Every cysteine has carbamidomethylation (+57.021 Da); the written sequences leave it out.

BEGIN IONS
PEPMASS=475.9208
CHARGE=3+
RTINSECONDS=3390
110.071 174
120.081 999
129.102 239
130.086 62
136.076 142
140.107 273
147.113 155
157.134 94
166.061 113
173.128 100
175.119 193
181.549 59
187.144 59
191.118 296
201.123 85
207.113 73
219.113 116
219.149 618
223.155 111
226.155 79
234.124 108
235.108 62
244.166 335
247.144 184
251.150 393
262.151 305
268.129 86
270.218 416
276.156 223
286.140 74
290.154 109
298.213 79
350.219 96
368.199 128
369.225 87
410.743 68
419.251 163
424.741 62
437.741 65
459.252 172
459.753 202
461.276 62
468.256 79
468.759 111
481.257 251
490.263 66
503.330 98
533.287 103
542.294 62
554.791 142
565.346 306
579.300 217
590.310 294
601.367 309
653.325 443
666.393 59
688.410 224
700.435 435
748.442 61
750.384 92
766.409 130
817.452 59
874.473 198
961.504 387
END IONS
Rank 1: FVAFSGEGQSLRK
Certainty: 99%
Alternative assignments: none in contention
Formula: C64H100N18O19
Error: -0.4 ppm
Backbone bonds with an ion: 8 of 12
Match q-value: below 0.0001
Source protein: Ubiquitin recognition factor in ER-associated degradation protein 1 (UFD1, Q92890)
Taxon: Homo sapiens
Neutral mass: 1424.741 Da
Stretches of unproven order: F1-V2, G8-Q9, S10-R12
Assignments: imm. F (120.081), a2 (219.149), y9 (961.504), y11++ (590.310), y9++ (481.257), y1-H2O (129.102), y6 (688.410), y8 (874.473), b2 (247.144), y1 (147.113), y10++ (554.791), y4 (503.330), y8++ (437.741), y1-NH3 (130.086), y7 (817.452)

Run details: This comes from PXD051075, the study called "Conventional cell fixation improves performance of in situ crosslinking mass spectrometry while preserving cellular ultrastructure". Species in the dataset: Escherichia coli and Homo sapiens. The sample: strain: A549; material: cells; treatment: no fixation; dose: 1 mM labeling reagent; time: 30 min labeling; medium: Ham's F-12K with 10% FBS. Digestion enzyme: trypsin. Instrument: Orbitrap Eclipse, HCD.